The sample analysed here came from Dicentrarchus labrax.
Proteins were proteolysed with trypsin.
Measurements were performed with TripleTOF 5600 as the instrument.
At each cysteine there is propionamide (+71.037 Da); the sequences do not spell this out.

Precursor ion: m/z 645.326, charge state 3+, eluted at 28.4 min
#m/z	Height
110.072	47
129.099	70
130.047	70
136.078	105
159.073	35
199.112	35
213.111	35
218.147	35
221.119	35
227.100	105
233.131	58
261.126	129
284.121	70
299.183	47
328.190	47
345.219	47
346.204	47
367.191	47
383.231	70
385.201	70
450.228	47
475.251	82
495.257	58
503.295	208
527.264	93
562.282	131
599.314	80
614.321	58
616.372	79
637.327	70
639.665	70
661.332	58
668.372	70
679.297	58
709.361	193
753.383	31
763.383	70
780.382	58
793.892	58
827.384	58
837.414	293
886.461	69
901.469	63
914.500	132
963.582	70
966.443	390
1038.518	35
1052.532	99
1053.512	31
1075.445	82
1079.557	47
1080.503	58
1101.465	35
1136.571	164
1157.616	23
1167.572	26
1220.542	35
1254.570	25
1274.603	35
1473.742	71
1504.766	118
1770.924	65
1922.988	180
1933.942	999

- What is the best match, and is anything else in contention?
  YPSLSLHGIEGAFSEAGAK (firm, 99%)

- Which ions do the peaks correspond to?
  y10 (966.443), y9 (837.414), y7 (709.361), y12 (1136.571), y6 (562.282), b2 (261.126), imm Y (136.078), y5 (475.251), y15 (1473.742), y18 (1770.924), a2 (233.131), y8 (780.382), y4 (346.204), imm H (110.072), y11 (1079.557), y2 (218.147)

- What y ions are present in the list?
  y2, y4, y5, y6, y7, y8, y9, y10, y11, y12, y15 and y18.

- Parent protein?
  Cytosolic non-specific dipeptidase (cndp2, A0A8C4GQR2), residues 331 to 349.

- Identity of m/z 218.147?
  m/z 218.147 is y2: the last 2 residues (AK), charge 1+.